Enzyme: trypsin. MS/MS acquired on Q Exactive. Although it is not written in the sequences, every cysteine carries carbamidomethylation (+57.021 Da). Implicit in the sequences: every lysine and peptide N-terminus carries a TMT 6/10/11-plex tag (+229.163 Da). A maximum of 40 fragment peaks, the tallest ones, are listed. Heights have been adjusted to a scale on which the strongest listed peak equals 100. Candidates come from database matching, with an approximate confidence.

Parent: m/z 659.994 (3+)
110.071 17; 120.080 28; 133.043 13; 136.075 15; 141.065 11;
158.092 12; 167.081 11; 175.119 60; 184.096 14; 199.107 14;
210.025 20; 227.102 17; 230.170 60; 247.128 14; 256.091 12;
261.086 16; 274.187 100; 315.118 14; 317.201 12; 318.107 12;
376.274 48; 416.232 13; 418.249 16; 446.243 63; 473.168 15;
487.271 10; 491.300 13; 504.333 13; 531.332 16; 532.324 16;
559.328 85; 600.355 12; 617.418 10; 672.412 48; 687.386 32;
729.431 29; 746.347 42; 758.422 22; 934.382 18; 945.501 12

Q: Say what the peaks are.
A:
- 175.12: y1 +R
- 274.19: y2 +V
- 746.35: y6
- 317.20: b1 +S
- 446.24: b2 +E
- 559.33: b3 +L
- 672.41: b4 +L
- 729.43: b5 +G
- 945.50: b7 +TD
- 158.09: y1-NH3
- 418.25: a2
- 531.33: a3
- 199.11: int(EP-CO)
- 227.10: int(EP)
- 473.17: int(PEMD)
- 230.17: intact tag

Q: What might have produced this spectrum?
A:
1. SELLGTDSAEPEMDVR (0.99)

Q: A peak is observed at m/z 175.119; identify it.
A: For m/z 175.119, the assignment is y1: the last residue (R), charge 1+.

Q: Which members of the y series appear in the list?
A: y1, y2 and y6.

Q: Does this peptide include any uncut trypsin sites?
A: No, none.